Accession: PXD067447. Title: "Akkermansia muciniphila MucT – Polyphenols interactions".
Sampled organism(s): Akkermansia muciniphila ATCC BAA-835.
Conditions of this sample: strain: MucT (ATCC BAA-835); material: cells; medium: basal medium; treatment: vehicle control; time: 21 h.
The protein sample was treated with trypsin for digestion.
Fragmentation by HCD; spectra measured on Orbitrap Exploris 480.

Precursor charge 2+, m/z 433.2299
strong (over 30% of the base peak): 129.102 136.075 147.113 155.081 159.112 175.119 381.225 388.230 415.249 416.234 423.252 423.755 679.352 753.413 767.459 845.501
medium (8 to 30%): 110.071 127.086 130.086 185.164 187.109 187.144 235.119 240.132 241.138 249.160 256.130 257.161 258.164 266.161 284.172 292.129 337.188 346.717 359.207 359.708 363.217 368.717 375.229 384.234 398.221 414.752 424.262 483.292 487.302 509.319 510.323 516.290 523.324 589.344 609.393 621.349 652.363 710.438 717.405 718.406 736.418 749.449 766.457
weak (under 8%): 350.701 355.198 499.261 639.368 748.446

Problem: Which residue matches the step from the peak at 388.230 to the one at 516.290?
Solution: They sit 128.060 apart, and that matches glutamine (Q) (residue mass 128.059).

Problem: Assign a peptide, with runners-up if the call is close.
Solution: SVYQAAAR
Confidence: probable

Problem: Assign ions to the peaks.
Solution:
y(1)+	175.119
y(4)+	388.230
y(5)+	516.290
y(6)+	679.352
b(2)+	187.109
y(5)-NH3+	499.261
a(2)+	159.112
imm. Y	136.075